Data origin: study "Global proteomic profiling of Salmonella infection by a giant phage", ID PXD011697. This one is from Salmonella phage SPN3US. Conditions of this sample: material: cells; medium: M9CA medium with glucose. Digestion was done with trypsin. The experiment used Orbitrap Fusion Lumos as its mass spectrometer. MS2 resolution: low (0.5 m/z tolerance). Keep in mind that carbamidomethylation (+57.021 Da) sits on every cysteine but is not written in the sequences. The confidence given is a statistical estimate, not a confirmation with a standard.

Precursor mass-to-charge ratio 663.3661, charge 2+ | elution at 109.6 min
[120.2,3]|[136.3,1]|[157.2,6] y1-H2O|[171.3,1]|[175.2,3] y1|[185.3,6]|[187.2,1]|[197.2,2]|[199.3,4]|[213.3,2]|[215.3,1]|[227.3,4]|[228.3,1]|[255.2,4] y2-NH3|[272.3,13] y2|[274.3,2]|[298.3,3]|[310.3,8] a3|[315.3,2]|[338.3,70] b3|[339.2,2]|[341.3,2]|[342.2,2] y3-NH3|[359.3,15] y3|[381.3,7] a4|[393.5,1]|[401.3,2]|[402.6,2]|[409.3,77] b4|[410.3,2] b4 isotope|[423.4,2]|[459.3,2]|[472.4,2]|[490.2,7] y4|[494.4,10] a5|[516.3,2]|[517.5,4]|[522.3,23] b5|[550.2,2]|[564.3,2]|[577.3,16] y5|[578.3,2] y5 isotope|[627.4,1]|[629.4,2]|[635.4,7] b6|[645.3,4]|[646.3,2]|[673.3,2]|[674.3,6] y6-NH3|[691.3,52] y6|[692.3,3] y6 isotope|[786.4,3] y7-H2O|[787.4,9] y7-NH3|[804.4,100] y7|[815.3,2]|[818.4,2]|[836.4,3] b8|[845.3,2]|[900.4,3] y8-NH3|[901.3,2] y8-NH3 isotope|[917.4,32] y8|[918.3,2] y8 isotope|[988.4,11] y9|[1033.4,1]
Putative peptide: [Gln->pyro-Glu]-QLLAILNSMSPR
Probability correct: 0.99
PTMs: cyclisation to pyroglutamate on the N-terminus | Theoretical neutral mass: 1324.7173 Da | Intensity explained: 87% | Backbone bonds with an ion: 9 of 11 | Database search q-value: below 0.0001 | From protein: Uncharacterized protein (SPN3US_0022, G5DEB5) | Species: Salmonella phage | Neutral mass: 1324.718 Da | Order not fixed by the main ion series: Q1-L3